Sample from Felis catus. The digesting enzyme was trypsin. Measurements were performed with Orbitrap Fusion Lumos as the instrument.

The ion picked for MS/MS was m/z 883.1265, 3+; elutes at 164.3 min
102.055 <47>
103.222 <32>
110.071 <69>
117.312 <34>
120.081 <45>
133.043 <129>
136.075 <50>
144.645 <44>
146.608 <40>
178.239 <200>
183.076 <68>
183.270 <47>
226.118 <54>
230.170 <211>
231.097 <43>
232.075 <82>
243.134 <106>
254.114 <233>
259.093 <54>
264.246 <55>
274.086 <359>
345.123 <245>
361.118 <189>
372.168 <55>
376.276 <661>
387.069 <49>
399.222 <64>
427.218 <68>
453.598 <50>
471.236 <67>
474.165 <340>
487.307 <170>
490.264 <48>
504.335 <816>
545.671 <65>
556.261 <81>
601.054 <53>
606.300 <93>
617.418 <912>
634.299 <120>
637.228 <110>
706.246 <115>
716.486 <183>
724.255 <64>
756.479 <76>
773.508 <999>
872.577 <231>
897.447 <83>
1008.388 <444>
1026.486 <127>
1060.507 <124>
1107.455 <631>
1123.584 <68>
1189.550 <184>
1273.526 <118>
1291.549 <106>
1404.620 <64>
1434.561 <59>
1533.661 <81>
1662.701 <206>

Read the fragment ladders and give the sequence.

Neutral mass 2646.358 Da (precursor m/z 883.1265, 3+).

y ladder as read from the C-terminus, with water plus a proton (19.018) as the base:
y1 376.276: +357.258 = K(+229.16)
y2 504.335: +128.059 = Q
y3 617.418: +113.083 = L/I
y4 716.486: +99.068 = V
y5 773.508: +57.022 = G
y6 872.577: +99.069 = V
Last y -> MH+ (whole peptide): 1774.79 = a stretch of undetermined residues

b-ion series, N-terminus onward, starting at 1.007 (a proton):
b? 274.086: +273.079 = a stretch of undetermined residues
b? 345.123: +71.037 = A
b? 474.165: +129.042 = E
b? 637.228: +163.063 = Y
b? 724.255: +87.027 = S
b? 1008.388: +284.133 = a gap, perhaps F + H
b? 1107.455: +99.067 = V
b? 1291.549: +184.094 = a gap, perhaps P + S
b? 1404.620: +113.071 = L/I
b? 1533.661: +129.041 = E
b? 1662.701: +129.040 = E

From b 1662.701, y 872.577 and the neutral mass: 113.09 = L/I

Together the steps give [273.079]AEYS[284.133]V[184.094]LEELVGVLQK[+229.1629], with each open stretch written as its mass. Each L may be isoleucine.

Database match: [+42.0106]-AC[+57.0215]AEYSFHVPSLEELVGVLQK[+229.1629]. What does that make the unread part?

Gap 273.079 -> [+42.0106]-AC[+57.0215] (273.078)
Gap 284.133 -> FH (284.127)
Gap 184.094 -> PS (184.085)
Whole peptide: calculated 2646.357 Da, measured 2646.358.

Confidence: 0.99
Assigned peaks:
mz,ion
773.508,y5
617.418,y3
504.335,y2
376.276,y1
1107.455,b9
1008.388,b8
274.086,b2
474.165,b4
345.123,b3
872.577,y6
230.170,cleaved tag
1662.701,b14
361.118,C[+57.0215]AE internal
716.486,y4
487.307,y2-NH3
133.043,Imm-C(cam)
1273.526,b11-H2O
706.246,b6-H2O
637.228,b5
1291.549,b11
243.134,LE internal
232.075,C[+57.0215]A internal
556.261,PSLEE internal
1533.661,b13
756.479,y5-NH3
110.071,Imm-H
427.218,PSLE internal
471.236,SFHV internal
399.222,ELVG internal
1404.620,b12
724.255,b6
372.168,SFH internal
259.093,EE internal
136.075,Imm-Y
102.055,Imm-E
120.081,Imm-F
231.097,EE-CO internal